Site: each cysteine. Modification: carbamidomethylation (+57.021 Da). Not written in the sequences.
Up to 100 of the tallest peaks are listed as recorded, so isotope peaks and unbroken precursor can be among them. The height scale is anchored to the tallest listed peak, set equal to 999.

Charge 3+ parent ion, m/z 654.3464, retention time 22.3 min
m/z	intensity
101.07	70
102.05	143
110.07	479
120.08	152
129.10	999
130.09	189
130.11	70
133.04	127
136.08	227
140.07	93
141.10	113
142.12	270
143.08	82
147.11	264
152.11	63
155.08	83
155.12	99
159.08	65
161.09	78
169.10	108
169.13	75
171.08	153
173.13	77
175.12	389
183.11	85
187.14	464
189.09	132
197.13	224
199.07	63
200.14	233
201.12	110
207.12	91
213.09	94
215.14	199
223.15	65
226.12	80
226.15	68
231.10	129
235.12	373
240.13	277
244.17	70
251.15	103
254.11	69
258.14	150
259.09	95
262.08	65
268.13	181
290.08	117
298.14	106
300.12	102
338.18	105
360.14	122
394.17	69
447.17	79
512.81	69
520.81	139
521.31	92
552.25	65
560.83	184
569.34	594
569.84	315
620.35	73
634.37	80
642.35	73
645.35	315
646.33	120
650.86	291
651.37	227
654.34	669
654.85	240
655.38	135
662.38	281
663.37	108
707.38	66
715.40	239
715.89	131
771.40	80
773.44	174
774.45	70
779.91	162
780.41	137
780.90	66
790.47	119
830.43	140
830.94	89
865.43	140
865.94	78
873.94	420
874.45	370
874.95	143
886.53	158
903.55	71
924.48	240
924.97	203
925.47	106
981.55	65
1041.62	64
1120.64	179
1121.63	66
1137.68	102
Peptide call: ITSTEEYPHLKPARYR
Match probability: 99%
Neutral mass: 1960.017 Da
Ion assignments: 102.05 (E immonium) | 110.07 (H immonium) | 136.08 (Y immonium) | 141.10 (PA-CO internal) | 161.09 (TS-CO internal) | 169.10 (PA internal) | 171.08 (TS-H2O internal) | 175.12 (y1) | 187.14 (a2) | 189.09 (TS internal) | 197.13 (b2-H2O) | 207.12 (PH-CO internal) | 213.09 (TE-H2O internal) | 215.14 (b2) | 223.15 (HL-CO internal) | 226.15 (KP internal) | 231.10 (TE internal) | 235.12 (PH internal) | 251.15 (HL internal) | 259.09 (EE internal) | 338.18 (y2) | 360.14 (TEE internal) | 447.17 (STEE internal) | 520.81 (y8++) | 521.31 (y8++ isotope) | 560.83 (y9-NH3++) | 569.34 (y9++) | 569.84 (y9++ isotope) | 642.35 (y10-NH3++) | 645.35 (y5-NH3) | 650.86 (y10++) | 651.37 (y10++ isotope) | 654.34 (precursor+++) | 662.38 (y5) | 715.40 (y11++) | 771.40 (y12-NH3++) | 773.44 (y6-NH3) | 774.45 (y6-NH3 isotope) | 779.91 (y12++) | 780.41 (y12++ isotope) | 790.47 (y6) | 830.43 (y13++) | 830.94 (y13++ isotope) | 865.43 (y14-NH3++) | 865.94 (y14-NH3++ isotope) | 873.94 (y14++) | 874.45 (y14++ isotope) | 874.95 (y14++ 2nd isotope) | 886.53 (y7-NH3) | 903.55 (y7) | 924.48 (y15++) | 924.97 (y15++ isotope) | 925.47 (y15++ 2nd isotope) | 1120.64 (y9-NH3) | 1121.63 (y9-NH3 isotope)

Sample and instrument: Fragmentation mode: HCD. These are synthetic peptides, not a digest.